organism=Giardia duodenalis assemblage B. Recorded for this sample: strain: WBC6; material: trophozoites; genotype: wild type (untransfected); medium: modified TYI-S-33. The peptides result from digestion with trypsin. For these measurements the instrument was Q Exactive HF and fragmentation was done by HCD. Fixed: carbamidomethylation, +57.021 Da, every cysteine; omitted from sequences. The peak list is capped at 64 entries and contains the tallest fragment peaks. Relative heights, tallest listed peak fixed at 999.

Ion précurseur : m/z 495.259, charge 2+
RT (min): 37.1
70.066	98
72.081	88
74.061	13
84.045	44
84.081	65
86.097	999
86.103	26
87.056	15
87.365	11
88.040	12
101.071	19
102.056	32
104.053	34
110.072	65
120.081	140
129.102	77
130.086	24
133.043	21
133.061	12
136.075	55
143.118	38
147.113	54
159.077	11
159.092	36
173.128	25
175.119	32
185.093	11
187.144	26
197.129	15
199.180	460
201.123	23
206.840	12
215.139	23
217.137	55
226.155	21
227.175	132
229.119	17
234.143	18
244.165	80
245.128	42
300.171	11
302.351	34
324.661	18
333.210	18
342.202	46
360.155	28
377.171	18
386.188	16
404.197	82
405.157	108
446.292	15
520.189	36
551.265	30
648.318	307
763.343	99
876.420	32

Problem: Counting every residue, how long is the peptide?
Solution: 8 residues long.

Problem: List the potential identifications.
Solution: LLDPFCPK - 99%

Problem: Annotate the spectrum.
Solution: 147.113 -> y1 | 244.165 -> y2 | 404.197 -> y3 | 551.265 -> y4 | 648.318 -> y5 | 324.661 -> y5^2 | 763.343 -> y6 | 876.420 -> y7 | 227.175 -> b2 | 342.202 -> b3 | 129.102 -> y1-H2O | 130.086 -> y1-NH3 | 226.155 -> y2-H2O | 386.188 -> y3-H2O | 199.180 -> a2 | 201.123 -> internal LD-CO | 229.119 -> internal LD | 245.128 -> internal PF | 360.155 -> internal DPF | 405.157 -> internal PFC | 520.189 -> internal DPFC | 70.066 -> imm. P | 84.081 -> imm. K-NH3 | 86.097 -> imm. L/I | 88.040 -> imm. D | 120.081 -> imm. F | 133.043 -> imm. C(cam)

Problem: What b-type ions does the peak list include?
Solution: b2 and b3.

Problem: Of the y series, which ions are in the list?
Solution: y1, y2, y3, y4, y5, y6 and y7.

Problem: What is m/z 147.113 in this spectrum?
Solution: The identity of the m/z 147.113 peak is y1: the last residue (K), charge 1+.

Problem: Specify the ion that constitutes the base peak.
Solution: That's imm. L/I at m/z 86.097, in other words the immonium ion of leucine or isoleucine.